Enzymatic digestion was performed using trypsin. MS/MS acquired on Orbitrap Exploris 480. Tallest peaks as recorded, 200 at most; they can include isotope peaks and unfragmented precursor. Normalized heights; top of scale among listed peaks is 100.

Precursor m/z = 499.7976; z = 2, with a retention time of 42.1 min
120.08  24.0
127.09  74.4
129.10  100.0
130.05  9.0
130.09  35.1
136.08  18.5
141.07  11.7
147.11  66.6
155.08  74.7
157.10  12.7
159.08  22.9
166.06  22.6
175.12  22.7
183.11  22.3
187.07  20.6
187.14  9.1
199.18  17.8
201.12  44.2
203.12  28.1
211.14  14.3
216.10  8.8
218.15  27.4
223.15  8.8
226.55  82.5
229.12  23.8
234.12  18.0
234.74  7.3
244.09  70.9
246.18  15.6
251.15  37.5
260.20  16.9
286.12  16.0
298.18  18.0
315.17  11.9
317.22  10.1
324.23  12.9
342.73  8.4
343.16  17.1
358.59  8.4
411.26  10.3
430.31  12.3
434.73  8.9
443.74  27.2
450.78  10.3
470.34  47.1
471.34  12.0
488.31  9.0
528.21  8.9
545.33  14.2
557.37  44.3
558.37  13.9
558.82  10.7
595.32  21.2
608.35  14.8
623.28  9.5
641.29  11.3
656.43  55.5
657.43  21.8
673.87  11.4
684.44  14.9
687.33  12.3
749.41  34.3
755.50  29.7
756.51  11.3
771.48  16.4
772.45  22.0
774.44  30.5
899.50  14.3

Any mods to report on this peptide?
No modification to report.

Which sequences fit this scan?
GGEVVSPLIK
Conf.: 0.99

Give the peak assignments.
129.10 = y1-H2O | 244.09 = b3 | 147.11 = y1 | 656.43 = y6 | 470.34 = y4 | 557.37 = y5 | 130.09 = y1-NH3 | 755.50 = y7 | 298.18 = internal-SPL | 343.16 = b4 | 260.20 = y2 | 558.37 = y5 iso1 | 324.23 = internal-PLI | 471.34 = y4 iso1 | 315.17 = a4 | 216.10 = a3